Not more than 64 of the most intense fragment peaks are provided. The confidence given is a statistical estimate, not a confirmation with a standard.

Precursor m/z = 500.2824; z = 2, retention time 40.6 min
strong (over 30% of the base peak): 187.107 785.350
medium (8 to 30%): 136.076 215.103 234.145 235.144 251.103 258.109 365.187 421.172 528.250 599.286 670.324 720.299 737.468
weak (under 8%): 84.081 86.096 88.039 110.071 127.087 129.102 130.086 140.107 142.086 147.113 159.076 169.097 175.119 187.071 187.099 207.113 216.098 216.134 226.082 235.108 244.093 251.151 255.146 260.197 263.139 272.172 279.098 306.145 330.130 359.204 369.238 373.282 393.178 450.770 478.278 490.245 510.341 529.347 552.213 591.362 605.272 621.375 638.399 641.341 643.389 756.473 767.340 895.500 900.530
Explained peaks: 175.119: y1 +R; 529.347: y4 +AK[+56.0262]V; 643.389: y5 +N; 756.473: y6 +L; 244.093: b2 +NE; 226.082: b2-H2O; 216.098: a2; 86.096: imm. L/I
Best hit: NELNAK[+56.0262]VR (40%)
Neutral mass: 998.550 Da

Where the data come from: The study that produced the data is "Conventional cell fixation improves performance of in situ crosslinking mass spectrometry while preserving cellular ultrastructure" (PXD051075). Organisms in this study: Escherichia coli and Homo sapiens. Sample details: strain: A549; material: cells; treatment: no fixation; dose: 1 mM labeling reagent; time: 30 min labeling; medium: Ham's F-12K with 10% FBS. The protein sample was treated with trypsin for digestion. Spectra were acquired by HCD fragmentation; the instrument was Orbitrap Eclipse.